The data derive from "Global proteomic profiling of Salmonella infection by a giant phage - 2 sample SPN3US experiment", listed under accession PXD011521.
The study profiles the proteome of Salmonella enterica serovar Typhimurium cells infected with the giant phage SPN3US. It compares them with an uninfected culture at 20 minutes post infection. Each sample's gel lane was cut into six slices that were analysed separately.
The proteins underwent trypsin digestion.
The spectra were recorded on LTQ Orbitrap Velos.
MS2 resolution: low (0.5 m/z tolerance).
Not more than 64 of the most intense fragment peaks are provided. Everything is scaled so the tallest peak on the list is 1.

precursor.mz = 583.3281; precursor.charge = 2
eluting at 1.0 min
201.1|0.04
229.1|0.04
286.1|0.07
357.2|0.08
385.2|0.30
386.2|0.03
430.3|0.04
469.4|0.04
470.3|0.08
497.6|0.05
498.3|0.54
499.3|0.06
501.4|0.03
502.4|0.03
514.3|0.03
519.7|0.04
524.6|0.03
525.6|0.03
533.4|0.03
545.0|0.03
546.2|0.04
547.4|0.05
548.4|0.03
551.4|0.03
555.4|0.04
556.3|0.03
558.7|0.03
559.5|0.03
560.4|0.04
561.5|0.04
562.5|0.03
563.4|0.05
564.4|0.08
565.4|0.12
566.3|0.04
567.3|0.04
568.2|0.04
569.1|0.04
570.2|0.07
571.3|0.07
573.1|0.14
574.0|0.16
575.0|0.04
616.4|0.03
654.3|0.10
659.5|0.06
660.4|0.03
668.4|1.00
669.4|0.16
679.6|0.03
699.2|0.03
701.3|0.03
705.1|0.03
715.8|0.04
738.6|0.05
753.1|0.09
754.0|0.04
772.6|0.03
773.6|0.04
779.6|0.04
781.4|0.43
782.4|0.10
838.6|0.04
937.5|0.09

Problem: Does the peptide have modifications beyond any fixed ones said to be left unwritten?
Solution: No.

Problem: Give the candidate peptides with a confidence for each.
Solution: DIGVIPGPLER, probability 0.99

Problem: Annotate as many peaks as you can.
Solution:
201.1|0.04 a2+
229.1|0.04 b2+
286.1|0.07 ?
357.2|0.08 a4+
385.2|0.30 b4+
386.2|0.03 b4+ M+1
430.3|0.04 ?
469.4|0.04 ?
470.3|0.08 a5+
497.6|0.05 ?
498.3|0.54 b5+
499.3|0.06 b5+ M+1
501.4|0.03 ?
502.4|0.03 ?
514.3|0.03 y4+
519.7|0.04 ?
524.6|0.03 ?
525.6|0.03 ?
533.4|0.03 ?
545.0|0.03 ?
546.2|0.04 ?
547.4|0.05 ?
548.4|0.03 ?
551.4|0.03 ?
555.4|0.04 ?
556.3|0.03 ?
558.7|0.03 ?
559.5|0.03 ?
560.4|0.04 ?
561.5|0.04 ?
562.5|0.03 ?
563.4|0.05 ?
564.4|0.08 ?
565.4|0.12 ?
566.3|0.04 ?
567.3|0.04 a6+
568.2|0.04 ?
569.1|0.04 ?
570.2|0.07 ?
571.3|0.07 ?
573.1|0.14 ?
574.0|0.16 precursor-H2O++
575.0|0.04 ?
616.4|0.03 ?
654.3|0.10 ?
659.5|0.06 ?
660.4|0.03 ?
668.4|1.00 y6+
669.4|0.16 y6+ M+1
679.6|0.03 ?
699.2|0.03 ?
701.3|0.03 ?
705.1|0.03 ?
715.8|0.04 ?
738.6|0.05 ?
753.1|0.09 ?
754.0|0.04 ?
772.6|0.03 ?
773.6|0.04 ?
779.6|0.04 ?
781.4|0.43 y7+
782.4|0.10 y7+ M+1
838.6|0.04 ?
937.5|0.09 y9+

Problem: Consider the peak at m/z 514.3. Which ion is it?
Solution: The annotation at m/z 514.3 is y4+, which stands for the last 4 residues (PLER), charge 1+.

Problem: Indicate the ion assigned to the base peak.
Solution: Ion: y6+. m/z: 668.4. Corresponds to the last 6 residues (PGPLER), charge 1+.